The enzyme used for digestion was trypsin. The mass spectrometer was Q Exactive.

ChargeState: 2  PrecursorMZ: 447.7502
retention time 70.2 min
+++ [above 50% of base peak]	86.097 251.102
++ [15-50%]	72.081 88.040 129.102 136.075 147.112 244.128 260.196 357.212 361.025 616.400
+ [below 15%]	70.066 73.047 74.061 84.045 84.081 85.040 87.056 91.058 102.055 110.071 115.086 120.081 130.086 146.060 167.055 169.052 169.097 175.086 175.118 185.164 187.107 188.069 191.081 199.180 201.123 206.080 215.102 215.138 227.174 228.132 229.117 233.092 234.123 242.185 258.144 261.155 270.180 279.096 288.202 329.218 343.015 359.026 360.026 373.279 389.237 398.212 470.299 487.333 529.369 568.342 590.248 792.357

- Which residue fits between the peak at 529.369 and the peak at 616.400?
  The match is serine (S): gap 87.031, residue mass 87.032.

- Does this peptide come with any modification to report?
  Nope.

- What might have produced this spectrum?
  DYSGVIIK (firm)

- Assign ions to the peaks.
  147.112 y1; 260.196 y2; 373.279 y3; 529.369 y5; 616.400 y6; 279.096 b2; 129.102 y1-H2O; 130.086 y1-NH3; 242.185 y2-H2O; 88.040 a1; 251.102 a2; 199.180 II-CO internal; 227.174 II internal; 244.128 SGV internal; 270.180 GVI internal; 357.212 SGVI internal; 72.081 imm V; 84.081 imm K-NH3; 86.097 imm L/I; 136.075 imm Y

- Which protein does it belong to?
  Protein YIM1 (YIM1, P28625), residues 73 to 80.

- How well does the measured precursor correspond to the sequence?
  Computed m/z 447.7502, giving 0.0 ppm error.

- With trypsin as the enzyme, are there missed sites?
  No missed cleavages.

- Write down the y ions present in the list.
  y1, y2, y3, y5 and y6.